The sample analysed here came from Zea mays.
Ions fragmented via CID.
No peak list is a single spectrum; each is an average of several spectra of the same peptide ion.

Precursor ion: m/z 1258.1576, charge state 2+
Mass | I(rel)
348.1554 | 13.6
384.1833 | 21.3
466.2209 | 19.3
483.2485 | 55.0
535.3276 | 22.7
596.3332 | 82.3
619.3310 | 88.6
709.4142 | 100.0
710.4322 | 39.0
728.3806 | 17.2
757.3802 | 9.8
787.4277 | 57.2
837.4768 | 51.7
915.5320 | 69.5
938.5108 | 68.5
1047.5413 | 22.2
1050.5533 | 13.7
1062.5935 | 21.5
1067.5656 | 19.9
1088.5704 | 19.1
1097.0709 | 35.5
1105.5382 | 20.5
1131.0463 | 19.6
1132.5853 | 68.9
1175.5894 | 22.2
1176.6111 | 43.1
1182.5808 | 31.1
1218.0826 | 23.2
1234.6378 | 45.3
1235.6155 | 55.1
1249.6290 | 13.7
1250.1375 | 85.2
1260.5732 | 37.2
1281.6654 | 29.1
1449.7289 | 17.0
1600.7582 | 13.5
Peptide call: NPTAVILQTEDVGDFKPAPVVASF 99%
Mods: none
Chemical formula: C115H179N27O36
Monoisotopic mass: 2514.3006 Da
Explained intensity: 60%
Bonds covered: 14 of 23
Order not shown by the fragments: N1-A4, G13-D14, P17-A18, P19-S23
Labelled peaks:
m/z 384.1833: b(4)
m/z 466.2209: b(5)-17
m/z 483.2485: b(5)
m/z 596.3332: b(6)
m/z 619.3310: y(6)
m/z 709.4142: b(7)
m/z 787.4277: y(8)
m/z 837.4768: b(8)
m/z 915.5320: y(9)
m/z 938.5108: b(9)
m/z 1050.5533: b(10)-17
m/z 1062.5935: y(10)
m/z 1067.5656: b(10)
m/z 1175.5894: b(23)^2
m/z 1182.5808: b(11)
m/z 1234.6378: y(12)
m/z 1249.6290: parent-17^2
m/z 1281.6654: b(12)
m/z 1600.7582: b(15)